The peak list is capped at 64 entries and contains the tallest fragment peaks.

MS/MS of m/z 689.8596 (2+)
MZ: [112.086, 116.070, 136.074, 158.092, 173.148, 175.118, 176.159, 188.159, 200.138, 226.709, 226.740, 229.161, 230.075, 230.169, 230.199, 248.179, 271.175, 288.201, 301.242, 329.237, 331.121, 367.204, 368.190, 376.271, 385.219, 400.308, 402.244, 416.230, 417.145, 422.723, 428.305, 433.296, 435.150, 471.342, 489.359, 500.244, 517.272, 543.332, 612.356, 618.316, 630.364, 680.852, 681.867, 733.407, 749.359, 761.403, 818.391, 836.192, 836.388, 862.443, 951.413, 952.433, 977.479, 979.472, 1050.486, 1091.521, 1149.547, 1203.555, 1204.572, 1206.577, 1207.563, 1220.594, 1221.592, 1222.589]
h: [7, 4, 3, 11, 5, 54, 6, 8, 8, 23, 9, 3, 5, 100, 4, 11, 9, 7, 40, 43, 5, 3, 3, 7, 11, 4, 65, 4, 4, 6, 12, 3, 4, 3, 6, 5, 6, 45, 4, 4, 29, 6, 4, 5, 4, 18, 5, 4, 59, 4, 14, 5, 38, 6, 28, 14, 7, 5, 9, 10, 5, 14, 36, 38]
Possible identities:
1. [TMT6plex]-VVDSMTDNLR, probability 99%
Formula: C54[13C]4H100N15[15N]O20S
Error: -5.7 ppm
Explained intensity: 71%
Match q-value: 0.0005
Neutral mass: 1377.705 Da
Ion assignments: 112.086 (immonium R-NH3); 158.092 (y1-NH3); 175.118 (y1); 230.075 (internal-DN); 230.169 (tag ion); 271.175 (y2-NH3); 288.201 (y2); 301.242 (a1); 329.237 (b1); 331.121 (internal-TDN); 385.219 (y3-NH3); 400.308 (a2); 402.244 (y3); 428.305 (b2); 435.150 (internal-DSMT); 500.244 (y4-NH3); 517.272 (y4); 543.332 (b3); 612.356 (b4-H2O); 618.316 (y5); 630.364 (b4); 680.852 (precursor-H2O²⁺); 733.407 (a5); 749.359 (y6); 761.403 (b5); 836.388 (y7); 862.443 (b6); 951.413 (y8); 977.479 (b7); 1050.486 (y9); 1091.521 (b8)

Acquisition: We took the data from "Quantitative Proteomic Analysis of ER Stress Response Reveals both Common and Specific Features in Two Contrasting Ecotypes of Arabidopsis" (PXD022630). The sample is from Arabidopsis thaliana. Recorded for this sample: material: whole seedlings. Proteins were proteolysed with trypsin. MS instrument: Q Exactive | fragmentation: HCD.